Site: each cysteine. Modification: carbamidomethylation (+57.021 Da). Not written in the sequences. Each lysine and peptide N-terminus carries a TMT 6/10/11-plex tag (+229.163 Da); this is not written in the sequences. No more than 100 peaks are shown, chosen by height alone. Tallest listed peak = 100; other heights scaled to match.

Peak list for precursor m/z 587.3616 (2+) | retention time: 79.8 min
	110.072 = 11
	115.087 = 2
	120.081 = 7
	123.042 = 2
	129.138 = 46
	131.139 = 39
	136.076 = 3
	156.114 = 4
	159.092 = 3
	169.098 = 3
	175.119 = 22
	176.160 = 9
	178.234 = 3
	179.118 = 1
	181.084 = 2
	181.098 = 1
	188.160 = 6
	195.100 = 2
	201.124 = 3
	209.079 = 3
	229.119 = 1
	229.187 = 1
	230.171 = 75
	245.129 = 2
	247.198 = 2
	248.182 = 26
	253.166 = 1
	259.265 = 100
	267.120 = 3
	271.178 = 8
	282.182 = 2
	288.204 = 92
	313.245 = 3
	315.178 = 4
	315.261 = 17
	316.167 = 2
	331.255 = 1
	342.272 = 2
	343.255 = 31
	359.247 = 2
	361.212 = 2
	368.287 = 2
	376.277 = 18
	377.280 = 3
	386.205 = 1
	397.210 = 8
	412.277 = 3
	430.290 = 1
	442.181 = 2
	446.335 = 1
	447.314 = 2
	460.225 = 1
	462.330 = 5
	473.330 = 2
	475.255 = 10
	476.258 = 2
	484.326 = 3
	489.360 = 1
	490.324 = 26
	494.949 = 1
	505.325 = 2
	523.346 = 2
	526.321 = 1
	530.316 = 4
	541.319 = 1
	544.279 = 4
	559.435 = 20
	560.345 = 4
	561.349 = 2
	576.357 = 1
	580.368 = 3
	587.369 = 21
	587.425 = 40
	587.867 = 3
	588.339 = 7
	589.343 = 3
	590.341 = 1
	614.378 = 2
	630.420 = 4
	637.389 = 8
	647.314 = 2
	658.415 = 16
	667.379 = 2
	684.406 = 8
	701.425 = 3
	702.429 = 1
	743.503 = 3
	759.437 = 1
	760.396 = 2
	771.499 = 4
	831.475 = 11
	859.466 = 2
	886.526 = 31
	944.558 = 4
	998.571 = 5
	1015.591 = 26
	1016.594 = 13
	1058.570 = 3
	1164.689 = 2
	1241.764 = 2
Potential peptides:
  IFPAIDIR [secure]
Chemical formula: C53[13C]4H93N12[15N]O13
Precursor error: -2.9 ppm
Matched intensity: 53%
Cleavages seen: 6 of 7
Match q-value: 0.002
Source protein: Transcription termination factor Rho (rho, Q03222)
Protein positions: 353-360
Protein's organism: Bacillus subtilis
Measured neutral mass: 1172.709 Da
Fragment annotation: y(2) = 288.204, cleaved tag = 230.171, tag reporter = 129.138, tag reporter = 131.139, b(1) = 343.255, b(6) = 886.526, b(2) = 490.324, y(1) = 175.119, parent++ = 587.369, a(1) = 315.261, b(4) = 658.415, y(7) = 831.475, int(PAID) = 397.210, y(6) = 684.406, y(2)-NH3 = 271.178, immonium F = 120.081, a(2) = 462.330, b(5) = 771.499, a(4) = 630.420, parent++ isotope = 587.867, a(5) = 743.503, int(FPA) = 316.167, int(PAI) = 282.182, y(6)-NH3 = 667.379, y(3)-NH3 = 386.205
Probably co-isolated: MNLIPTVIEQTNR [z=3] - b(2) = 475.255, b(3) = 588.339, y(5) = 647.314, b(4) = 701.425, y(6) = 760.396, y(7) = 859.466

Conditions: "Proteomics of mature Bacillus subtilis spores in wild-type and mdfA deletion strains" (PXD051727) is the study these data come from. This one is from Bacillus subtilis PY79. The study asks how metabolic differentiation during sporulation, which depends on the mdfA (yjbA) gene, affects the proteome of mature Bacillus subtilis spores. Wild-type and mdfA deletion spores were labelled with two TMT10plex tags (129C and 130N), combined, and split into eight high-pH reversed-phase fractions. Conditions of this sample: strain: PY79; material: mature spores; extract: high pH reversed-phase peptide fraction; fraction: 7. The sample was digested using trypsin. Acquired on Orbitrap Fusion.